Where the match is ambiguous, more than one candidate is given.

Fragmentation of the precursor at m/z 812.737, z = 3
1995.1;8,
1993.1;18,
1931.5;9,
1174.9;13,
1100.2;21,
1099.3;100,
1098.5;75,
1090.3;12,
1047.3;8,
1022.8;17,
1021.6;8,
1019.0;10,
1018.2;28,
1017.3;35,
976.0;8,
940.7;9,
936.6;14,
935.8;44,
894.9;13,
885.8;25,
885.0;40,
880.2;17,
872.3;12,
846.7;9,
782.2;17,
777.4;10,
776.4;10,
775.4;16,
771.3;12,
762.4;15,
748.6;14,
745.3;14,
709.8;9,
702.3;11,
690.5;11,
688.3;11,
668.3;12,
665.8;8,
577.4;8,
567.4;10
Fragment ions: 577.4 (y5); 1021.6 (y9); 885.0 (y15++); 935.8 (y16++ +T); 1017.3 (y17++ +Y); 1098.5 (y18++ +Y); 567.4 (b4); 668.3 (b5 +T); 1022.8 (b17++); 690.5 (y6 or y12++)
Hits:
#1 [Delta:H(2)C(2)]-LTYYTPEYETKDTDILAAFR [35%]
Neutral mass: 2435.189 Da

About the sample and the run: The sample was taken from Arabidopsis thaliana. Protein cleavage by trypsin. The instrument was LTQ Orbitrap Velos. Fragment masses are of low resolution, good to about 0.5 m/z.